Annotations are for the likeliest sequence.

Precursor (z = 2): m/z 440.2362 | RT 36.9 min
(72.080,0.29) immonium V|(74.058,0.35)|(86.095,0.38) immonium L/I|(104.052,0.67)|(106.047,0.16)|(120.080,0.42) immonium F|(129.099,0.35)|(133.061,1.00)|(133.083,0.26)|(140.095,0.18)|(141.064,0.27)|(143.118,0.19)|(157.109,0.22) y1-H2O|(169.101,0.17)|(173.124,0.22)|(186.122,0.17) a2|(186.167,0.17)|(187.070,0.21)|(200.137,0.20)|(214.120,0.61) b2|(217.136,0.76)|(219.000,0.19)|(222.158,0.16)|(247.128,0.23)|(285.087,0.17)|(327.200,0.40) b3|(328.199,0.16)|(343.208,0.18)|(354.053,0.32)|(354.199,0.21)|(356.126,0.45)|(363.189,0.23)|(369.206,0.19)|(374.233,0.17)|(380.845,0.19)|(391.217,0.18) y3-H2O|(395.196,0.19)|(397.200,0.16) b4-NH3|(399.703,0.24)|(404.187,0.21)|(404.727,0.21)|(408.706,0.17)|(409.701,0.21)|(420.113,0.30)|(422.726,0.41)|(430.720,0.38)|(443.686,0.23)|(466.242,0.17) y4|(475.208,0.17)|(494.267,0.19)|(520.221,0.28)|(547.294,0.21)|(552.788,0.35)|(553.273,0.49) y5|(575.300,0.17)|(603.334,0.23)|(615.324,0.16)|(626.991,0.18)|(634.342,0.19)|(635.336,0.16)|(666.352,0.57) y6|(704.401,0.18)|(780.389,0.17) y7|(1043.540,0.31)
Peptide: VNLSGSFR
ID confidence: 0.95
Modified residues: none
Share of listed intensity explained: 24%
Backbone bonds with an ion: 4 of 7
Protein match: AT-hook motif nuclear-localized protein (L484_023197, W9RYM0)
Precursor neutral mass: 878.458 Da
Residues the ladder does not order: G5-R8

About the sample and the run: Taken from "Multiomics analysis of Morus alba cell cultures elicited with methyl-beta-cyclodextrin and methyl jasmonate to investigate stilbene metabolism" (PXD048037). The sample was prepared from Morus alba. Sample conditions: material: suspension culture cells; extract: total protein, phenol extraction, tryptic digest. The protease used was trypsin. Instrument: 6550 iFunnel Q-TOF LC/MS; fragmentation: CID.